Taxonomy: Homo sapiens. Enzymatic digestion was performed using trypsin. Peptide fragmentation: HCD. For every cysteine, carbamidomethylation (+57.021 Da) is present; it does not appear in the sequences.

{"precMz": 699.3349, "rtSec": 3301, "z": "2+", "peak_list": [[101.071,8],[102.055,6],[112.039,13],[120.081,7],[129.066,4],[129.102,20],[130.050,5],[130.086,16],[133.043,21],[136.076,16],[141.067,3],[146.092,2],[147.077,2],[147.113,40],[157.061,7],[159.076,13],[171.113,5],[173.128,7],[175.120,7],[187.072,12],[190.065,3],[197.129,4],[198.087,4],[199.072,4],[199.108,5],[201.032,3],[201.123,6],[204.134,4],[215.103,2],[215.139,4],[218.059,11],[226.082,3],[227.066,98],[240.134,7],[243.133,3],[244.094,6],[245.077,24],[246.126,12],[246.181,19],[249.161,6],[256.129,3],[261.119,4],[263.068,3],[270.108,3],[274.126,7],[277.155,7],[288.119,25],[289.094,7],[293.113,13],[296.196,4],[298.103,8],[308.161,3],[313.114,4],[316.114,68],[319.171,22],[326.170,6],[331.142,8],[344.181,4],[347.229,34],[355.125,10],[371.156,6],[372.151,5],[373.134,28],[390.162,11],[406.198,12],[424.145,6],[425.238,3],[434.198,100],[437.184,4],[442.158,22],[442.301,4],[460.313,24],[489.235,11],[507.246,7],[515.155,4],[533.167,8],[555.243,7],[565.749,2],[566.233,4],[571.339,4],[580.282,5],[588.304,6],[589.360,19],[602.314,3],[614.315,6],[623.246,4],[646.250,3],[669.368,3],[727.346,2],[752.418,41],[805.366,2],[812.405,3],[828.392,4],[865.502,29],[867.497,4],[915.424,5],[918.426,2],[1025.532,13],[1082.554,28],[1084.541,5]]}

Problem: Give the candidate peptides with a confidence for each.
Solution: [Acetyl]-SDAGCLYELTVK
Certainty: 0.99
Runners-up: none close

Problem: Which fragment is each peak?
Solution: b2-H2O (227.066), b3 (316.114), y6 (752.418), y1 (147.113), y3 (347.229), y7 (865.502), y9 (1082.554), b4 (373.134), a3 (288.119), y4 (460.313), b2 (245.077), immonium C(cam) (133.043), y1-H2O (129.102), y5 (589.360), y2 (246.181), y1-NH3 (130.086), immonium Y (136.076), internal DA-CO (159.076), internal YE (293.113), y8 (1025.532), internal LYE (406.198), internal DA (187.072), internal GC (218.059), b4-H2O (355.125), internal GCL (331.142), b3-H2O (298.103), internal AG-CO (101.071), b5 (533.167), internal AGC (289.094), internal TV-CO (173.128), internal YELT (507.246), internal LY (277.155), internal DAG (244.094), internal TV (201.123), internal LY-CO (249.161), internal ELT-H2O (326.170), a1 (102.055), b1 (130.050), internal LT (215.139), internal LT-H2O (197.129), internal AG (129.066), b5-H2O (515.155), y4-H2O (442.301), internal CLY (437.184), internal ELT (344.181), y5-H2O (571.339), b6 (646.250), internal GC-CO (190.065), internal EL (243.133)

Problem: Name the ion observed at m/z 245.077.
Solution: The peak at m/z 245.077 is the ion b2, which here means the first 2 residues (SD), charge 1+.

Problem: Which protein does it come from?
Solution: F-box only protein 2 (FBXO2, Q9UK22), residues 211 to 222.

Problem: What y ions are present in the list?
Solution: y1, y2, y3, y4, y5, y6, y7, y8 and y9.